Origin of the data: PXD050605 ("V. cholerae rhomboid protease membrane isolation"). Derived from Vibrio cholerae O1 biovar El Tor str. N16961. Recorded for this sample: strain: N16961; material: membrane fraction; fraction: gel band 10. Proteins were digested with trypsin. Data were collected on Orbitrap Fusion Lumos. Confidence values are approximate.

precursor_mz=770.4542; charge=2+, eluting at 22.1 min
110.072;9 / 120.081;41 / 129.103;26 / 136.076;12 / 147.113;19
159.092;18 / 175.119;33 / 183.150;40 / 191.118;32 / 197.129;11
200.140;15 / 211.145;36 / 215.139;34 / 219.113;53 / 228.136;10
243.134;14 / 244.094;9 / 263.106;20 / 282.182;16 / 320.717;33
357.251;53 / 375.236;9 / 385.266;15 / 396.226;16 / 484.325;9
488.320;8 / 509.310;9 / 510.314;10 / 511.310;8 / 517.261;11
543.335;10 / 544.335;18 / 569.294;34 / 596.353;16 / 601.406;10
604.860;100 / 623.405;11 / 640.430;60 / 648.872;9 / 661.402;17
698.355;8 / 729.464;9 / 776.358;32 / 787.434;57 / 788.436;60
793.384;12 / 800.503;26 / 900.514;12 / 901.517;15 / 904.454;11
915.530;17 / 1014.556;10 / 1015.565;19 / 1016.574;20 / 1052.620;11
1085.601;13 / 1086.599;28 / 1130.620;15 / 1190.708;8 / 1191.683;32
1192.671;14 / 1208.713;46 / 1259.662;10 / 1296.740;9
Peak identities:
- 120.081: imm F
- 175.119: y1+
- 191.118: a2+
- 219.113: b2+
- 569.294: internal-PGSLVD
- 596.353: y11-NH3++
- 604.860: y11++
- 623.405: y5-NH3+
- 640.430: y5+
- 661.402: y12++
- 1190.708: y11-H2O+
- 1191.683: y11-NH3+
- 1208.713: y11+
Likeliest peptide: AFLPGSLVDVRPIR
Chance of being right: 90%
PTMs: none
Monoisotopic mass: 1538.8933 Da
Error: +0.4 ppm
Share of listed intensity explained: 34%
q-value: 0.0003
Organism: Vibrio cholerae
Precursor neutral mass: 1538.894 Da